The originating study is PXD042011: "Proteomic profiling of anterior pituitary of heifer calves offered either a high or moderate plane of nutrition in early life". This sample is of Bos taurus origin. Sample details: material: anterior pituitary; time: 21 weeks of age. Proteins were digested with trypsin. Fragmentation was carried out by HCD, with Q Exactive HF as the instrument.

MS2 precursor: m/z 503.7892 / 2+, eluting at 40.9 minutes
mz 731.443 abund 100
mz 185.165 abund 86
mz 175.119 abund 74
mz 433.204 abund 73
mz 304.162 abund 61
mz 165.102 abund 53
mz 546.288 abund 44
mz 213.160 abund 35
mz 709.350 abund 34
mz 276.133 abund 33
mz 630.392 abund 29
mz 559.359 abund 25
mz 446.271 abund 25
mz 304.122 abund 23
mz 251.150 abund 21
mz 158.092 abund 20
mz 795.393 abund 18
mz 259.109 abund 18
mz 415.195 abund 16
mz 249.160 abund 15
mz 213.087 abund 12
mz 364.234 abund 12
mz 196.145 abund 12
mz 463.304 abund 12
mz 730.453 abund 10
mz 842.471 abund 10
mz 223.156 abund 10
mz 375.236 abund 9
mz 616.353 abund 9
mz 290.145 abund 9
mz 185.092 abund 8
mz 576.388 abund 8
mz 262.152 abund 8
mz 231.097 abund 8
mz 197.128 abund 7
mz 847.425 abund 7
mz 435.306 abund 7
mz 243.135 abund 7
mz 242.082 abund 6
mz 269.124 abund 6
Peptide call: FQTALALSR
Estimated probability: 99%
Alternatives: none
Elemental formula: C45H75N13O13
Monoisotopic mass: 1005.5607 Da
Mass error: +3.1 ppm
Intensity explained: 36%
Backbone bonds with an ion: 7 of 8
Species: Bos taurus
Neutral mass: 1005.564 Da
Matched peaks:
mz 731.443 abund 100 = y7
mz 185.165 abund 86 = ?
mz 175.119 abund 74 = y1
mz 433.204 abund 73 = ?
mz 304.162 abund 61 = ?
mz 165.102 abund 53 = ?
mz 546.288 abund 44 = ?
mz 213.160 abund 35 = ?
mz 709.350 abund 34 = ?
mz 276.133 abund 33 = b2
mz 630.392 abund 29 = y6
mz 559.359 abund 25 = y5
mz 446.271 abund 25 = y4
mz 304.122 abund 23 = ?
mz 251.150 abund 21 = ?
mz 158.092 abund 20 = y1-NH3
mz 795.393 abund 18 = ?
mz 259.109 abund 18 = b2-NH3
mz 415.195 abund 16 = ?
mz 249.160 abund 15 = ?
mz 213.087 abund 12 = ?
mz 364.234 abund 12 = ?
mz 196.145 abund 12 = ?
mz 463.304 abund 12 = ?
mz 730.453 abund 10 = ?
mz 842.471 abund 10 = y8-NH3
mz 223.156 abund 10 = ?
mz 375.236 abund 9 = y3
mz 616.353 abund 9 = ?
mz 290.145 abund 9 = ?
mz 185.092 abund 8 = ?
mz 576.388 abund 8 = ?
mz 262.152 abund 8 = y2
mz 231.097 abund 8 = ?
mz 197.128 abund 7 = ?
mz 847.425 abund 7 = ?
mz 435.306 abund 7 = ?
mz 243.135 abund 7 = ?
mz 242.082 abund 6 = ?
mz 269.124 abund 6 = ?